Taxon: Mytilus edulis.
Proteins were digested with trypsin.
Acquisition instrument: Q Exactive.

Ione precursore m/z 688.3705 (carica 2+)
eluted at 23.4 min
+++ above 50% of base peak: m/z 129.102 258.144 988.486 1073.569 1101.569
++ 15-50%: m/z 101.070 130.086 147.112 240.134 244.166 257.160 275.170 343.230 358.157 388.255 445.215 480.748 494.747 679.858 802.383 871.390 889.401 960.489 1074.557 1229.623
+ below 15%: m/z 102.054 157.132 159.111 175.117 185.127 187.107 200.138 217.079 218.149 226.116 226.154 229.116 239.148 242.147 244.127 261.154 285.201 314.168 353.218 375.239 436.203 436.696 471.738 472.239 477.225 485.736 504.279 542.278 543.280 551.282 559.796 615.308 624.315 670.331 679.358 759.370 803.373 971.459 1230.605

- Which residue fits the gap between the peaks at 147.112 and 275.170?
  With a residue mass of 128.059, glutamine (Q) matches the gap of 128.058.

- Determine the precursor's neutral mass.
  Computed: 1374.726 Da. Method: (m/z − 1.00728) × 2.

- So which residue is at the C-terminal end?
  Lysine, i.e. K.

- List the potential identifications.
  - KREEMQSVLQK | firm

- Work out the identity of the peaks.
  129.102 is y1-H2O; 1101.569 is b9; 988.486 is b8; 258.144 is y2-NH3; 1073.569 is a9; 960.489 is a8; 147.112 is y1; 679.858 is prec-NH3++; 257.160 is y2-H2O; 388.255 is y3; 130.086 is y1-NH3; 275.170 is y2; 1229.623 is b10; 445.215 is b7++; 494.747 is b8++; 802.383 is b6; 889.401 is b7; 101.070 is Q immonium; 871.390 is b7-H2O; 436.203 is b7-H2O++; 242.147 is internal LQ; 1230.605 is y10-NH3; 102.054 is E immonium; 485.736 is b8-H2O++; 615.308 is b10++; 551.282 is b9++; 543.280 is b4; 971.459 is b8-NH3; 159.111 is internal SV-CO; 187.107 is internal SV; 624.315 is y10++; 542.278 is b9-H2O++; 285.201 is b2; 436.696 is b7-NH3++; 679.358 is prec-H2O++